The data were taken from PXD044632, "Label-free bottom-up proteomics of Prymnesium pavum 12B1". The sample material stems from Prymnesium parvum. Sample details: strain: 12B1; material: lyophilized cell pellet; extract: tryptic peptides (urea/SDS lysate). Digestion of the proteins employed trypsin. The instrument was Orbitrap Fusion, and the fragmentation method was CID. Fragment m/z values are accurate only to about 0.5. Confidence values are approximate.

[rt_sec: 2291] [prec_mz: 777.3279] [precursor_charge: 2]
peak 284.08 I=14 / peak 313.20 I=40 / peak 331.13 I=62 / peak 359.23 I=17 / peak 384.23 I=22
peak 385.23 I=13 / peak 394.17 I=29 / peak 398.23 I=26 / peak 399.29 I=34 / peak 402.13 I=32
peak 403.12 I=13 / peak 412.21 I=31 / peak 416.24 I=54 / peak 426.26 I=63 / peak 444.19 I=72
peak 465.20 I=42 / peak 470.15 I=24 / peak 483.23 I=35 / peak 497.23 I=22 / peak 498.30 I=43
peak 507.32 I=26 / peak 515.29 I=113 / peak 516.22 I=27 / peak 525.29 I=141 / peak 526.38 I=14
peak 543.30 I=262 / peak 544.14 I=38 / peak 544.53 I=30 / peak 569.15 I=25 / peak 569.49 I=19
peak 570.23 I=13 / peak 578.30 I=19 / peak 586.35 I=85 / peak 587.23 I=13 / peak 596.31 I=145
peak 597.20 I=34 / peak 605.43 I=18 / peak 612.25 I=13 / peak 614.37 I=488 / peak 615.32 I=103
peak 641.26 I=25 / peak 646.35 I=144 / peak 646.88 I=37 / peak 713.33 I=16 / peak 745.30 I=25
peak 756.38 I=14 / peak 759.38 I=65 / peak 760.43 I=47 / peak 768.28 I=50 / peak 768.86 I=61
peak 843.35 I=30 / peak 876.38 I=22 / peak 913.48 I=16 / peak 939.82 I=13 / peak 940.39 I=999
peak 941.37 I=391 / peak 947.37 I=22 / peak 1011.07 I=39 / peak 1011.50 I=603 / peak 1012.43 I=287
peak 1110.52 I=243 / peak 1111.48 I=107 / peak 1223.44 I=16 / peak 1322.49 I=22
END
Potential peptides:
1) AGSDIVAPSDM(+15.99)M(+15.99)DGR: 0.99
Calculated monoisotopic mass: 1552.6498 Da; Intensity explained: 80%; Backbone bonds with an ion: 8 of 14; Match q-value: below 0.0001; Species: Prymnesium parvum
Peaks accounted for: b4-H2O+ (313.20), b4+ (331.13), a5+ (416.24), b5-H2O+ (426.26), b5+ (444.19), y9-H2O++ (497.23), a6+ (515.29), b6-H2O+ (525.29), b6-H2O+ isotope (526.38), b6+ (543.30), b6+ isotope (544.14), a7+ (586.35), b7-H2O+ (596.31), b7-H2O+ isotope (597.20), b7+ (614.37), b7+ isotope (615.32), y5+ (641.26), y6+ (756.38), y7+ (843.35), b10+ (913.48), y8+ (940.39), y8+ isotope (941.37), y9+ (1011.50), y9+ isotope (1012.43), y10+ (1110.52), y10+ isotope (1111.48), b13+ (1322.49)